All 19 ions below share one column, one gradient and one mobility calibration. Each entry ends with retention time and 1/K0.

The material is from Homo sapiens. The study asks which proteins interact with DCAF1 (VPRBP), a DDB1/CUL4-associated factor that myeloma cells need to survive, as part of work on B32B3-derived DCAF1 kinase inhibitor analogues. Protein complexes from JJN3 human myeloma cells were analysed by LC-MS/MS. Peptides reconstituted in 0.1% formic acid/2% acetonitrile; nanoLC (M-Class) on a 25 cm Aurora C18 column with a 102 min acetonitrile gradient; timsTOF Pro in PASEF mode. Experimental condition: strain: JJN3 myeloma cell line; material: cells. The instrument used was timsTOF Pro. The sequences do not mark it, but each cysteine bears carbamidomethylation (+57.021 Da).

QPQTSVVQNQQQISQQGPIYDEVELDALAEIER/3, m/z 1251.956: 107.4 min, 1/K0 1.141
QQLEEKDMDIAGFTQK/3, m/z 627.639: 68.0 min, 1/K0 0.872
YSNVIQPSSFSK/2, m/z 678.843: 58.4 min, 1/K0 0.941
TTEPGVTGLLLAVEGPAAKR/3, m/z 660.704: 93.7 min, 1/K0 0.968
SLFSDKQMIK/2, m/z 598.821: 54.3 min, 1/K0 0.909
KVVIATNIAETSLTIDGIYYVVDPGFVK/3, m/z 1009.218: 110.1 min, 1/K0 1.221
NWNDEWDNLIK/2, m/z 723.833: 96.0 min, 1/K0 0.982
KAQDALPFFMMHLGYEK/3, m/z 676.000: 94.1 min, 1/K0 0.930
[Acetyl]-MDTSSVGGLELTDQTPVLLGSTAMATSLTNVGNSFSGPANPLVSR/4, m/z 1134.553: 118.7 min, 1/K0 1.276
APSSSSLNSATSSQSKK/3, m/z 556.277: 13.0 min, 1/K0 0.821
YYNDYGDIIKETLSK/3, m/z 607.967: 89.5 min, 1/K0 0.869
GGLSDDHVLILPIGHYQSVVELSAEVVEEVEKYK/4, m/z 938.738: 113.8 min, 1/K0 1.154
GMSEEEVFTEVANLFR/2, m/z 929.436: 114.4 min, 1/K0 1.104
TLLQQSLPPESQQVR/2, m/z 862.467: 68.2 min, 1/K0 1.056
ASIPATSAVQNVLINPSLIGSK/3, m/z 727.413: 98.8 min, 1/K0 0.964
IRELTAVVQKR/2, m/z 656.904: 38.5 min, 1/K0 0.951
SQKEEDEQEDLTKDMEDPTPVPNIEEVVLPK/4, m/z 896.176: 96.1 min, 1/K0 1.053
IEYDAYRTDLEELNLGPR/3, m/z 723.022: 91.2 min, 1/K0 0.888
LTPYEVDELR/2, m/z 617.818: 68.8 min, 1/K0 0.891